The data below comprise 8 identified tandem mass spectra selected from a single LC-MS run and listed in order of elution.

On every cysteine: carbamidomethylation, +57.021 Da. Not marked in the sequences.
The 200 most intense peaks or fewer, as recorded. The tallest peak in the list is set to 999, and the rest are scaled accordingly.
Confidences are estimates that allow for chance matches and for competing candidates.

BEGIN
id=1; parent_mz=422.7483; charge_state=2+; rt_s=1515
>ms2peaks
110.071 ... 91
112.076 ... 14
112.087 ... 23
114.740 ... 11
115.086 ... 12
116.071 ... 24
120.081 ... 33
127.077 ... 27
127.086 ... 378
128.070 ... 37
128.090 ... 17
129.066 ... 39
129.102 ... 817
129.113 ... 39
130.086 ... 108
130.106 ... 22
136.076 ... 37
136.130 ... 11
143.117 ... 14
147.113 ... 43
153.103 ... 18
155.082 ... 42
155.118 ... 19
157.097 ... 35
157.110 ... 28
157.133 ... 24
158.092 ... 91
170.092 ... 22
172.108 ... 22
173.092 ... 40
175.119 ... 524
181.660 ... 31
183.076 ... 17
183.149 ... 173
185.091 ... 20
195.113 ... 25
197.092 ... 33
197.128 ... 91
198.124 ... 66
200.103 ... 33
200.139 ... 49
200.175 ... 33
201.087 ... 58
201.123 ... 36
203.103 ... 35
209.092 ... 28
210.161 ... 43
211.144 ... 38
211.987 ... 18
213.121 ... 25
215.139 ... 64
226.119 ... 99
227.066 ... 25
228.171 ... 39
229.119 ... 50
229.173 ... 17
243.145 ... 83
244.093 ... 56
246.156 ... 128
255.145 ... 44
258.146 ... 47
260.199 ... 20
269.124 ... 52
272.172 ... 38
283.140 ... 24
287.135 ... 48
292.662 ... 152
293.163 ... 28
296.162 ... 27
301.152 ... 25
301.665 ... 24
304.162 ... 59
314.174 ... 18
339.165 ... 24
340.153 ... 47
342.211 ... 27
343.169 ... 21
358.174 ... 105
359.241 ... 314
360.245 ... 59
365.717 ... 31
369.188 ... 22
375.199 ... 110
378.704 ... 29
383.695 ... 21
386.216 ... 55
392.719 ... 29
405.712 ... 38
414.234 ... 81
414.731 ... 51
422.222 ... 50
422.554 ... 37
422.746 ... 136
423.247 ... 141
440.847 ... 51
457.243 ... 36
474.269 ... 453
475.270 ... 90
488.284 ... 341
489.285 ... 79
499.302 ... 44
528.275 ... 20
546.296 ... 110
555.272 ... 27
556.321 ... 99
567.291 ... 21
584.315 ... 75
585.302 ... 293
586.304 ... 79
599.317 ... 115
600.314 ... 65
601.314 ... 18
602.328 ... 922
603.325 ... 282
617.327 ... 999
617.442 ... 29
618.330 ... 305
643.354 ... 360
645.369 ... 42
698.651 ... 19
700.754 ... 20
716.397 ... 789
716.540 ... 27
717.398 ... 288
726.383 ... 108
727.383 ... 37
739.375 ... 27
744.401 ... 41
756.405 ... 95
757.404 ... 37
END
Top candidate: KVEIAER
Estimated confidence: 99%
Alternatives: none
Modified residues: none
Chemical formula: C36H65N11O12
Calculated monoisotopic mass: 843.4814 Da
Share of listed intensity explained: 36%
Taxon: Mycobacterium tuberculosis
Residues the ladder does not order: none
Annotated peaks: y1 (175.12), y2 (304.16), y3 (375.20), y4 (488.28), y5 (617.33), y6 (716.40), b2 (228.17), y1-H2O (157.11), y1-NH3 (158.09), y2-NH3 (287.14), y3-NH3 (358.17), y5-H2O (599.32), b2-H2O (210.16), b2-NH3 (211.14), a2 (200.18), parent-NH3^2+ (414.23), parent^2+ (422.75), internal-EIA-H2O (296.16), internal-EIA (314.17), R-NH3 immonium (112.09), R immonium (129.11), parent^2+ isotope (423.25), y4 isotope (489.29), y5 isotope (618.33), y6 isotope (717.40)

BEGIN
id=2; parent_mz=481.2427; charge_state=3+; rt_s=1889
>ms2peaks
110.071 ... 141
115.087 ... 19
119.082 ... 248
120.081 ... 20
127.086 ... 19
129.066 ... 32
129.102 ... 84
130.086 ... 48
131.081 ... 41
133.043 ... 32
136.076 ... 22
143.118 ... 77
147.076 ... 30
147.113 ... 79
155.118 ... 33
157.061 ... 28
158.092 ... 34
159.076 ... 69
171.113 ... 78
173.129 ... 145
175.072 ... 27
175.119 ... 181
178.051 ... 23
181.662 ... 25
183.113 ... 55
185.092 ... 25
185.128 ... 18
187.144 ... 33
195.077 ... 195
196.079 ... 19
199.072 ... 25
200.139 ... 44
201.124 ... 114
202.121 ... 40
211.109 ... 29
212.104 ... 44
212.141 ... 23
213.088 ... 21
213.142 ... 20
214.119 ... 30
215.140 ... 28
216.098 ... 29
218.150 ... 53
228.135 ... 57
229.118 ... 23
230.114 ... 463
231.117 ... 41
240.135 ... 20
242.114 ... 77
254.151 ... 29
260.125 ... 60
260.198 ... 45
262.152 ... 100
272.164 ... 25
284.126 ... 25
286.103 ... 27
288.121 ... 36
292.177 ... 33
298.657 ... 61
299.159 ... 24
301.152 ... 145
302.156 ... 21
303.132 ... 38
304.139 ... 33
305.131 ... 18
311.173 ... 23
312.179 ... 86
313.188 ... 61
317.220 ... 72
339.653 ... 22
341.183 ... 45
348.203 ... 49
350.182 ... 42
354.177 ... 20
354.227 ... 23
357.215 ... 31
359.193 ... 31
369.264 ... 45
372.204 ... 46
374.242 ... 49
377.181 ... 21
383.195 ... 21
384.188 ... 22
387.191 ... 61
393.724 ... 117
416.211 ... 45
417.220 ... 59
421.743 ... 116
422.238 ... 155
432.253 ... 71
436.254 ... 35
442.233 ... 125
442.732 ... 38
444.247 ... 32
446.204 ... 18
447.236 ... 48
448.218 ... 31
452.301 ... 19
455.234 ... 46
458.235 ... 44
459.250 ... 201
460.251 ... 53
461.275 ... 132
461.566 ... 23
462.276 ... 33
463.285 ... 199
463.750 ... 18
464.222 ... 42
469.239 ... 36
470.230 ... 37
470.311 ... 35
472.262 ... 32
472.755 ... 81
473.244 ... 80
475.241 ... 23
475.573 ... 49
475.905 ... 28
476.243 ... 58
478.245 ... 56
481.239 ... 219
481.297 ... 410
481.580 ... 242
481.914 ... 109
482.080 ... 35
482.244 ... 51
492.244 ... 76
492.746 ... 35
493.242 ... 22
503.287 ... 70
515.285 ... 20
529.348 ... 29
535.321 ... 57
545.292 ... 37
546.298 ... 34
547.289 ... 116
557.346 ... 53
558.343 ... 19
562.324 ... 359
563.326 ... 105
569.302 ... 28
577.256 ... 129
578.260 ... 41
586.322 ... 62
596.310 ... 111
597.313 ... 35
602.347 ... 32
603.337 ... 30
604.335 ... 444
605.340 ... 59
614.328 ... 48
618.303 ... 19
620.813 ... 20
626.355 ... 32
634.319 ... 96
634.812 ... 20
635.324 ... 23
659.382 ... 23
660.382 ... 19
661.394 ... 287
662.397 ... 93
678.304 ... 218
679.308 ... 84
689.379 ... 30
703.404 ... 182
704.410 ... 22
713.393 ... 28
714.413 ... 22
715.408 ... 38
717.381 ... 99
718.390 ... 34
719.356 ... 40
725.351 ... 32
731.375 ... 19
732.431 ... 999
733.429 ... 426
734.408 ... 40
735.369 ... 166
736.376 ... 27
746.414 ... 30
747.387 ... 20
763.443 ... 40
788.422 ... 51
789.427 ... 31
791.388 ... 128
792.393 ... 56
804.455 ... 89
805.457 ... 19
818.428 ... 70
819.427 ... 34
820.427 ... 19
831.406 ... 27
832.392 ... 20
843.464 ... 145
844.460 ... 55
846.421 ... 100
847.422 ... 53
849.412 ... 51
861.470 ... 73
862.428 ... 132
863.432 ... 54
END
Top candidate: RLVTSCEHFHR
Estimated confidence: 90%
Alternatives: none
Modified residues: only the fixed ones
Chemical formula: C61H96N22O17S
Calculated monoisotopic mass: 1440.7045 Da
Share of listed intensity explained: 14%
Taxon: Mycobacterium tuberculosis
Residues the ladder does not order: R1-V3
Annotated peaks: y1 (175.12), y2 (312.18), y3 (459.25), y4 (596.31), y4^2+ (298.66), y5 (725.35), b3 (369.26), b4 (470.31), b5 (557.35), b6 (717.38), b6^2+ (359.19), b7 (846.42), b8^2+ (492.24), y1-NH3 (158.09), y5-H2O^2+ (354.18), b2-NH3^2+ (127.09), b4-H2O (452.30), b6-H2O^2+ (350.18), a5 (529.35), a6 (689.38), a7 (818.43), parent-H2O^3+ (475.24), parent-NH3^3+ (475.57), H immonium (110.07), F immonium (120.08), C(cam) immonium (133.04), y4^2+ isotope (299.16), y3 isotope (460.25), parent-NH3^3+ isotope (475.91), b8^2+ isotope (492.75), y4 isotope (597.31), b6 isotope (718.39), a7 isotope (819.43), a7 2nd isotope (820.43), b7 isotope (847.42)
Probably mixed in: TGTVTADVAK, charge 2, m/z 481.76; its peaks: y1 (147.11), b2 (159.08), y2 (218.15), b3 (260.13), y3 (317.22), y5 (503.29), y6 (604.34), y7 (703.40), y8 (804.46), y9 (861.47)

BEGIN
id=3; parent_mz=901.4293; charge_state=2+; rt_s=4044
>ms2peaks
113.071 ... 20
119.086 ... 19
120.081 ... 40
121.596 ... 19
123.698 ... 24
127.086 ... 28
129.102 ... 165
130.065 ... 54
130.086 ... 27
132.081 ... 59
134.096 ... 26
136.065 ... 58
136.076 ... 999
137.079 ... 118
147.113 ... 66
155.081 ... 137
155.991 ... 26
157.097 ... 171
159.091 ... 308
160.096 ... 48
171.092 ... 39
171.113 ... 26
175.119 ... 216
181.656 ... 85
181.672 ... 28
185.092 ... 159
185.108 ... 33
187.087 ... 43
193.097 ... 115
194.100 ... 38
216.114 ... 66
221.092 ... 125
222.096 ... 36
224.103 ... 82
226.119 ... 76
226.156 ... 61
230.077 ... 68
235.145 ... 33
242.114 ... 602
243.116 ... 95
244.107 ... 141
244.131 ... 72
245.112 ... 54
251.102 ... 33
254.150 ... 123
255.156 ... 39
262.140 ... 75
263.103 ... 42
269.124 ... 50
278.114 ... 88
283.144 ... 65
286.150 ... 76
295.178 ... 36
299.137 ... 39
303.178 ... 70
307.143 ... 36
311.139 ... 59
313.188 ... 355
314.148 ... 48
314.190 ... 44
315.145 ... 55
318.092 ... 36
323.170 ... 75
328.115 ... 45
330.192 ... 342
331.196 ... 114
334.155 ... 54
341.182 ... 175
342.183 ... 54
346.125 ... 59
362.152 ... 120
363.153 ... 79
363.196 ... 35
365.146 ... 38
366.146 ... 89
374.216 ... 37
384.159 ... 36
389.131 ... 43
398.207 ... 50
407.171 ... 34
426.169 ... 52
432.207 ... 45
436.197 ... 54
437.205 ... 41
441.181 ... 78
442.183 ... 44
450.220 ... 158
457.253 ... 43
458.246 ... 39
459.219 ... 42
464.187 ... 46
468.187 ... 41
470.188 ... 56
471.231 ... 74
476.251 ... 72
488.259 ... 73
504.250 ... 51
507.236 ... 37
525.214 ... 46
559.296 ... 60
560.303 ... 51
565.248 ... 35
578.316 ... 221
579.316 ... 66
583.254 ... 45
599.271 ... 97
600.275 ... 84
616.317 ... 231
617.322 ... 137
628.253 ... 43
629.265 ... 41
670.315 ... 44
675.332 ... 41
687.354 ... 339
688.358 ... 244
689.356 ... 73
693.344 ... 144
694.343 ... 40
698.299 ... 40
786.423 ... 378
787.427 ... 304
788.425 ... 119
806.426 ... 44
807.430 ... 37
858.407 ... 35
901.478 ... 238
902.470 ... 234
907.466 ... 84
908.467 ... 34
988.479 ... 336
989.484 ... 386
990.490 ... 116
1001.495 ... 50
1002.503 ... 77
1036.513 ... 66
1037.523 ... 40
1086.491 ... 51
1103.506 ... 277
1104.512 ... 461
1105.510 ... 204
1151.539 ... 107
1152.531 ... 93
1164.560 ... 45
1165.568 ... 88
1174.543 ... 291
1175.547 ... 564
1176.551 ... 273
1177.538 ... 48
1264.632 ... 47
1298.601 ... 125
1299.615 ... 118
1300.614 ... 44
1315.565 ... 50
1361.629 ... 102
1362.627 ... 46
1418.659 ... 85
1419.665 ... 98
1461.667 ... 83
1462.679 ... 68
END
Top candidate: SPGVYFDETIDKSTDK
Estimated confidence: 99%
Alternatives: none
Modified residues: none
Chemical formula: C79H120N18O30
Calculated monoisotopic mass: 1800.8418 Da
Share of listed intensity explained: 32%
Taxon: Mycobacterium tuberculosis
Residues the ladder does not order: S1-P2, S13-T14
Annotated peaks: y1 (147.11), y2 (262.14), y4 (450.22), y5 (578.32), y6 (693.34), y7 (806.43), y8 (907.47), y9 (1036.51), y10 (1151.54), y11 (1298.60), y12 (1461.67), b2 (185.09), b3 (242.11), b4 (341.18), b5 (504.25), y1-H2O (129.10), y1-NH3 (130.09), y2-H2O (244.13), y4-H2O (432.21), y6-H2O (675.33), b3-H2O (224.10), b4-H2O (323.17), a2 (157.10), a4 (313.19), a5 (476.25), internal-PGV (254.15), internal-DET-H2O (328.12), internal-DET (346.13), internal-YFD (426.17), F immonium (120.08), Y immonium (136.08), Y immonium isotope (137.08), b3 isotope (243.12), internal-PGV isotope (255.16), a4 isotope (314.19), b4 isotope (342.18), y5 isotope (579.32), y6 isotope (694.34), y7 isotope (807.43), y8 isotope (908.47), y9 isotope (1037.52), y11 isotope (1299.62), y11 2nd isotope (1300.61), y12 isotope (1462.68)
Probably mixed in: YGYGWADSDVAGANAQR, charge 2, m/z 900.90; its peaks: y1 (175.12), b2 (221.09), y2 (303.18), y3 (374.22), y4 (488.26), y5 (559.30), y6 (616.32), y7 (687.35), y8 (786.42), y10 (988.48), y11 (1103.51), y12 (1174.54)

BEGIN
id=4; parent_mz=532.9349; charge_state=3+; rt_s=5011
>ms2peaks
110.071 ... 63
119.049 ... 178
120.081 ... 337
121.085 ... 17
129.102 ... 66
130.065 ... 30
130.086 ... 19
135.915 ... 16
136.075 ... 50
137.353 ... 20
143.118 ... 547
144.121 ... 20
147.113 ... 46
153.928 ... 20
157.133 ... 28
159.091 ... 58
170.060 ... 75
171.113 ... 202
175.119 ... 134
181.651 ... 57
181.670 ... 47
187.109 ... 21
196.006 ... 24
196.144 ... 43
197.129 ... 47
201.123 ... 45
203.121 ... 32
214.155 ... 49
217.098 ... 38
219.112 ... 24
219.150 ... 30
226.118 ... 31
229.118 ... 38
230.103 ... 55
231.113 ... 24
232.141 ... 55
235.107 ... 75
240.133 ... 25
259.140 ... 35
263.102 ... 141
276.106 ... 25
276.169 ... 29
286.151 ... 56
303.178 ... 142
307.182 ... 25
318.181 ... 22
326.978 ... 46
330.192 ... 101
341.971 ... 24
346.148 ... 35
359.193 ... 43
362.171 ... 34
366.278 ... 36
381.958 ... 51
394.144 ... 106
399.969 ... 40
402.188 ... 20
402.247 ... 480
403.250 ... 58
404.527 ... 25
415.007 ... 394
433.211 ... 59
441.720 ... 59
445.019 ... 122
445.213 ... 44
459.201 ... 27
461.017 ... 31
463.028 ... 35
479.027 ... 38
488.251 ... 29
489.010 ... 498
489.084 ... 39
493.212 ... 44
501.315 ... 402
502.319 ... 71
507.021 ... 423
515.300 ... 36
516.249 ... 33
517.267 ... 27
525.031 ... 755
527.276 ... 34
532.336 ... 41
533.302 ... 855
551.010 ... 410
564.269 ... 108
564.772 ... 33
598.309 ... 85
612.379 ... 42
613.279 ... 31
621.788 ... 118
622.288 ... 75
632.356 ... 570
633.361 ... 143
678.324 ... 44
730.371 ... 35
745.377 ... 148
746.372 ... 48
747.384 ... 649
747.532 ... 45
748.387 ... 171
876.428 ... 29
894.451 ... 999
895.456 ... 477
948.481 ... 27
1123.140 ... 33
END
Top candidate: QLLDSGTHFGHQTR
Estimated confidence: 90%
Alternatives: none
Modified residues: none
Chemical formula: C68H105N23O22
Calculated monoisotopic mass: 1595.7805 Da
Share of listed intensity explained: 11%
Taxon: Mycobacterium tuberculosis
Residues the ladder does not order: Q1-L2, S5-T7, G10-Q12
Annotated peaks: y1 (175.12), y2 (276.17), y5 (598.31), y6 (745.38), y7^2+ (441.72), y10^2+ (564.27), y11^2+ (621.79), y12^2+ (678.32), y2-NH3 (259.14), y7-NH3^2+ (433.21), y11-NH3^2+ (613.28), a2 (214.16), H immonium (110.07), F immonium (120.08), F immonium isotope (121.09), y10^2+ isotope (564.77), y11^2+ isotope (622.29)
Probably mixed in: AVFDMVVAGR, charge 2, m/z 532.78; its peaks: b2 (171.11), y2 (232.14), y3 (303.18), b3 (318.18), y4 (402.25), y5 (501.32), y6 (632.36), y7 (747.38), y8 (894.45)

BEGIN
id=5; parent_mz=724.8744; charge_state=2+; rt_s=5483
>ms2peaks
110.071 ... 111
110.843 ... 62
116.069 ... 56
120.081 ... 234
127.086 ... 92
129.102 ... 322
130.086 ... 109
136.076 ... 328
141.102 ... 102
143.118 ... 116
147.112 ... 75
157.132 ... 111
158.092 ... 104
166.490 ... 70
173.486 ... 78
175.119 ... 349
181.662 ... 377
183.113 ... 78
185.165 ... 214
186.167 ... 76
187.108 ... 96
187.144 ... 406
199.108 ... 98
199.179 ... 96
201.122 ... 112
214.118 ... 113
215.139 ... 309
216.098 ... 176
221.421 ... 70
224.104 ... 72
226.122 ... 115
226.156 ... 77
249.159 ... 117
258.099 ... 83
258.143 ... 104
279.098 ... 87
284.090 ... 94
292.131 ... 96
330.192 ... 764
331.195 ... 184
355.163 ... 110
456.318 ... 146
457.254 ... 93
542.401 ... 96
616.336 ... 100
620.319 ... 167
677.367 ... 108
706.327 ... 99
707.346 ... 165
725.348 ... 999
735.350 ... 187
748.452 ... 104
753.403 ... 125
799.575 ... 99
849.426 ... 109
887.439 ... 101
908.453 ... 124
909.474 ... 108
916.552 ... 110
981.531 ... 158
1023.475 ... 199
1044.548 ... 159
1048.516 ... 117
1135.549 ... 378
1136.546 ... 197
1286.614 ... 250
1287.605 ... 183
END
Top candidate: TLVSAELDGSLGMR
Estimated confidence: 90%
Alternatives: none
Modified residues: none
Chemical formula: C60H105N17O22S
Calculated monoisotopic mass: 1447.7341 Da
Share of listed intensity explained: 21%
Taxon: Mycobacterium tuberculosis
Residues the ladder does not order: T1-L2, A5-L7, G9-M13
Annotated peaks: y1 (175.12), y6 (620.32), y7 (735.35), y10 (1048.52), y11 (1135.55), b2 (215.14), y1-NH3 (158.09), a2 (187.14), internal-VSA (258.14), y11 isotope (1136.55)

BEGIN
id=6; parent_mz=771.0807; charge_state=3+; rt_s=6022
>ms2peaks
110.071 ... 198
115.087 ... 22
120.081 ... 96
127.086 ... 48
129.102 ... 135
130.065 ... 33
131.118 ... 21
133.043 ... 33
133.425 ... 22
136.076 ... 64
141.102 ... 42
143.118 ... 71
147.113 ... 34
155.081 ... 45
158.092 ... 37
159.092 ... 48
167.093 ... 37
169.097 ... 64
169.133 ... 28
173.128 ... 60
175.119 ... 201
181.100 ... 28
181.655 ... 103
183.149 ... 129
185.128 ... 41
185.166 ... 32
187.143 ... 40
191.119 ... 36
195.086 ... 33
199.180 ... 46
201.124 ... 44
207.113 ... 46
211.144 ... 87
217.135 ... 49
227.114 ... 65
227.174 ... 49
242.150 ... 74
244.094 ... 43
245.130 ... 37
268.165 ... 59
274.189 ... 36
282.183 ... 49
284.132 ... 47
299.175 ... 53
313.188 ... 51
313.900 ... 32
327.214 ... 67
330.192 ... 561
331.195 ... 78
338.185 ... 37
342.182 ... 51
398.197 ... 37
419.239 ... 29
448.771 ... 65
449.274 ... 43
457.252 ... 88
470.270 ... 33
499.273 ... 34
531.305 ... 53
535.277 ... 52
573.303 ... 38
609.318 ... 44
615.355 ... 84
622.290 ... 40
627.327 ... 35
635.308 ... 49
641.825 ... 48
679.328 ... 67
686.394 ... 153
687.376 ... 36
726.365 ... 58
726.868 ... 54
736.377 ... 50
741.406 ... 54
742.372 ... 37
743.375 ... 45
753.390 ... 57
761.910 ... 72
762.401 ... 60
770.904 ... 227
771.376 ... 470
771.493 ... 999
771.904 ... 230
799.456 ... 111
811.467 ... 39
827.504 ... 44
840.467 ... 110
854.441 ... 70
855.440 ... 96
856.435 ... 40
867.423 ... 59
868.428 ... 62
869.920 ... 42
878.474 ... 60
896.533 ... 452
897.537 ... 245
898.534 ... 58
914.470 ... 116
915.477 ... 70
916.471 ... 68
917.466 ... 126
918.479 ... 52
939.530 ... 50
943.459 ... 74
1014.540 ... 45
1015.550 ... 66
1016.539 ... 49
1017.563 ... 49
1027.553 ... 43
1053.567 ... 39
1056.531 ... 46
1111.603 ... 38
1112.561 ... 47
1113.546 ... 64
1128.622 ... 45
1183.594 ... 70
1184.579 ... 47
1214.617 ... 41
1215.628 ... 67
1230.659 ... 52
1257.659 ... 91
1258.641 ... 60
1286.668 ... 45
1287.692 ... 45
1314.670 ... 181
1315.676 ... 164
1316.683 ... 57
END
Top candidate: MPILATNVVCTSQPLAAQAGLR
Estimated confidence: 90%
Alternatives: none
Modified residues: only the fixed ones
Chemical formula: C99H171N29O30S2
Calculated monoisotopic mass: 2310.2188 Da
Share of listed intensity explained: 17%
Taxon: Mycobacterium tuberculosis
Residues the ladder does not order: M1-I3, L4-N7, C10-T11, S12-Q13, P14-L15, A17-L21
Annotated peaks: y1 (175.12), y6 (615.36), y7 (686.39), y9 (896.53), y9^2+ (448.77), y11 (1111.60), y14^2+ (736.38), b3 (342.18), b7 (741.41), b8 (840.47), b9 (939.53), y1-NH3 (158.09), b11-NH3 (1183.59), C(cam) immonium (133.04), y9^2+ isotope (449.27), y9 isotope (897.54), y9 2nd isotope (898.53)
Probably mixed in: GIRPLFDDITEGHA, charge 2, m/z 770.89; its peaks: y2 (227.11), b3 (327.21), b8 (914.47), b9 (1027.55), b12 (1314.67)

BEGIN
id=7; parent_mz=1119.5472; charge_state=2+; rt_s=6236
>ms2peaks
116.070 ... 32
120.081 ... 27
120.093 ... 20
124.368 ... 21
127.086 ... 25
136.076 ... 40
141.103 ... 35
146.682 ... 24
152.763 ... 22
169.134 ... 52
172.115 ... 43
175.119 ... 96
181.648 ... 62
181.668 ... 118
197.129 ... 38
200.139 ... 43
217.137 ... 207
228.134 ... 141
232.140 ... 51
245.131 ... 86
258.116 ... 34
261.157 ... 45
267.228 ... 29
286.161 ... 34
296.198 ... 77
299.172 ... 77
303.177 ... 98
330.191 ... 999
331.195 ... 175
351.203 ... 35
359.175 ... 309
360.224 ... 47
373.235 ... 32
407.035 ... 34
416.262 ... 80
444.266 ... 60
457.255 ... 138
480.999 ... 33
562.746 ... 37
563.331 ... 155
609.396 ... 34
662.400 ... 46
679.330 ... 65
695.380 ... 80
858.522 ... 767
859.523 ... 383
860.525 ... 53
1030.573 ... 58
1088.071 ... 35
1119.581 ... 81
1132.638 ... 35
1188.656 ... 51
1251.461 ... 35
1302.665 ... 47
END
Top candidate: MINLAYDDNGTGDPVVFIAGR
Estimated confidence: 99%
Alternatives: none
Modified residues: none
Chemical formula: C98H152N26O32S
Calculated monoisotopic mass: 2237.0787 Da
Share of listed intensity explained: 53%
Taxon: Mycobacterium tuberculosis
Residues the ladder does not order: M1-I2, L4-D8, N9-T11, G12-D13, P14-V15
Annotated peaks: y1 (175.12), y2 (232.14), y3 (303.18), y4 (416.26), y5 (563.33), y6 (662.40), y8 (858.52), y10 (1030.57), y13 (1302.67), b2 (245.13), b3 (359.18), a2 (217.14), internal-PV-CO (169.13), internal-PV (197.13), internal-IN-CO (200.14), internal-IN (228.13), internal-PVV (296.20), internal-NLA (299.17), F immonium (120.08), Y immonium (136.08), y8 isotope (859.52), y8 2nd isotope (860.53)

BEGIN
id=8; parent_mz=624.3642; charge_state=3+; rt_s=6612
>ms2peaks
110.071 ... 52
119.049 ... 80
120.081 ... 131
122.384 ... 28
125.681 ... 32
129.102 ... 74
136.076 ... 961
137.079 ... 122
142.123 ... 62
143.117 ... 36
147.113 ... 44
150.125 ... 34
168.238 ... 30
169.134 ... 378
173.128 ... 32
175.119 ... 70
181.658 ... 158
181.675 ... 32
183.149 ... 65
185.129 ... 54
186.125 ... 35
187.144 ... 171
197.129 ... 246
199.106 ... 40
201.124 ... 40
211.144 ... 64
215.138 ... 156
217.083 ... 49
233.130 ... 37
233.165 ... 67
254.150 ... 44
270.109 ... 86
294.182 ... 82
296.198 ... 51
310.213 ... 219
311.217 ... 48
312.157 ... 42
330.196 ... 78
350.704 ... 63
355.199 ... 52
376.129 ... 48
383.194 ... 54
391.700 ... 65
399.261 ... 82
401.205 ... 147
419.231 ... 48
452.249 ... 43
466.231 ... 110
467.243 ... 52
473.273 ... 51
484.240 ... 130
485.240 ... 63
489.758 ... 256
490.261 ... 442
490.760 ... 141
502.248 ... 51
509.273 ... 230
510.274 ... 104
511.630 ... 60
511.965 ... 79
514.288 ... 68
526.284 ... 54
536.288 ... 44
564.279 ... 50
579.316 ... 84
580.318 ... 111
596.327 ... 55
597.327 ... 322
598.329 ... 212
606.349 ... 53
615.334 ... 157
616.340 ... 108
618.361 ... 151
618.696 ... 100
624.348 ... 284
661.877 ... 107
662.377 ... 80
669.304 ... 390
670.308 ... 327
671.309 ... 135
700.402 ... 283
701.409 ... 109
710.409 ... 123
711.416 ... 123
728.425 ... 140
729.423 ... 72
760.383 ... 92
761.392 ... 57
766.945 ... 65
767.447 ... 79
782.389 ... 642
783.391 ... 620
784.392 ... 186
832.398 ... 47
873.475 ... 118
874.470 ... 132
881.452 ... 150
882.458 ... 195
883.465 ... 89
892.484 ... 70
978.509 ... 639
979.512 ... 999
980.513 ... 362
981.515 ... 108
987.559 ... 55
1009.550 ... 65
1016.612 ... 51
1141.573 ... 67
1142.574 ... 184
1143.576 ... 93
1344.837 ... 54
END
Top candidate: QPLPLSLLATHPIDLSR
Estimated confidence: 90%
Alternatives: none
Modified residues: none
Chemical formula: C85H143N23O24
Calculated monoisotopic mass: 1870.0676 Da
Share of listed intensity explained: 12%
Taxon: Mycobacterium tuberculosis
Residues the ladder does not order: Q1-L3, P4-L5, A9-T10, P12-I13, D14-S16
Annotated peaks: y1 (175.12), y4 (490.26), y6 (700.40), y6^2+ (350.70), y7^2+ (419.23), y9 (1009.55), y11^2+ (618.36), y12^2+ (661.88), y14^2+ (766.95), y14^3+ (511.63), b10-H2O (1016.61), H immonium (110.07), y14^3+ isotope (511.97), y12^2+ isotope (662.38), y6 isotope (701.41), y14^2+ isotope (767.45)
Probably mixed in: LTIASEIYPVLCGSAFK, charge 3, m/z 623.67; its peaks: y1 (147.11), b2 (215.14), y2 (294.18), b4 (399.26), y4 (452.25), y5 (509.27), b6 (615.33), y6 (669.30), b7 (728.43), y7 (782.39), y8 (881.45), y9 (978.51), y10 (1141.57)

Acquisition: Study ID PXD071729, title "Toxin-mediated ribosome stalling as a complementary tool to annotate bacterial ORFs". Biological source: Mycobacterium tuberculosis H37Rv. Proteins were proteolysed with trypsin. Instrument for these spectra: Orbitrap Eclipse.